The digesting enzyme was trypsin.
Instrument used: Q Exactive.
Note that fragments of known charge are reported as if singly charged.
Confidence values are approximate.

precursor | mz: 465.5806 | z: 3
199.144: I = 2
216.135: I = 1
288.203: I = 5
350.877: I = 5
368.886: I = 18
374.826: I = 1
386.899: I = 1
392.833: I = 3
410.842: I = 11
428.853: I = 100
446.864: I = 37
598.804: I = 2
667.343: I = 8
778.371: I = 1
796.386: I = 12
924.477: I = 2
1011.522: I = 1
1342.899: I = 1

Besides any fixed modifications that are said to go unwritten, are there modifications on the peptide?
None to report.

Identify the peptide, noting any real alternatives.
VVANSKESYELR
ID confidence: 0.99

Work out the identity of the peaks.
mz,ion
288.203,y2 +LR
667.343,y5 +SYE
796.386,y6 +E
924.477,y7 +K
1011.522,y8 +S
598.804,y10++ +AN
199.144,b2 +VV
778.371,y6-H2O

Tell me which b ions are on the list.
b2.

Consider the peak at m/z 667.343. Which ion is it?
m/z 667.343: y5, the last 5 residues (SYELR), charge 1+.